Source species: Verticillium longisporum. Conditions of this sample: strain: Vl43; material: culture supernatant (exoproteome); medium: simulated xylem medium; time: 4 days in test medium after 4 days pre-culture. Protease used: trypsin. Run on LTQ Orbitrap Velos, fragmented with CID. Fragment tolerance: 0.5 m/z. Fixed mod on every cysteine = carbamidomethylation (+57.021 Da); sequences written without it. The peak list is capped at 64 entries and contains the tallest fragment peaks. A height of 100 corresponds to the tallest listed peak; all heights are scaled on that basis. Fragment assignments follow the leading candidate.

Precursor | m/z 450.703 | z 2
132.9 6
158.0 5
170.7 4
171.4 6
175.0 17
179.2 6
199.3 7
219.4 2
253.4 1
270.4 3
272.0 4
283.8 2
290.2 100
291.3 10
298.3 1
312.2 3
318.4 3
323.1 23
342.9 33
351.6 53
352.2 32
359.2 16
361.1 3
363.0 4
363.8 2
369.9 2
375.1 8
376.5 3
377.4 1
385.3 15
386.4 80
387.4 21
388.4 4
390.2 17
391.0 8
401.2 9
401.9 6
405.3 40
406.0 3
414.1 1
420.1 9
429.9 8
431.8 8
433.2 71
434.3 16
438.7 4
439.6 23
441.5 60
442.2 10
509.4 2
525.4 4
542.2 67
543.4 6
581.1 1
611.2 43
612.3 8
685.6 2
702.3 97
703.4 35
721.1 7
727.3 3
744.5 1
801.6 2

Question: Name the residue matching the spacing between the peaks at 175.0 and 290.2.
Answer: The spacing of 115.2 matches aspartate (D), whose residue mass is 115.0.

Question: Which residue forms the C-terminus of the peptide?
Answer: Arginine, i.e. R.

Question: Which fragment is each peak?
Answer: 175.0 = y1, 290.2 = y2, 405.3 = y3, 542.2 = y4, 702.3 = y5, 351.6 = y5^2+, 401.2 = y6^2+, 199.3 = b2, 359.2 = b3, 611.2 = b5, 158.0 = y1-NH3, 441.5 = precursor-H2O^2+, 543.4 = y4 M+1, 612.3 = b5 M+1, 703.4 = y5 M+1

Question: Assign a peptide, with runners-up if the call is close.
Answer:
1. VVCHDDR: very high, 99%

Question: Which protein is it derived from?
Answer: WSC domain-containing protein (BN1723_012412, A0A0G4LHJ9), residues 271 to 277; number of other genes with the same peptide: 4.

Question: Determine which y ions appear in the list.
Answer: y1, y2, y3, y4, y5 and y6.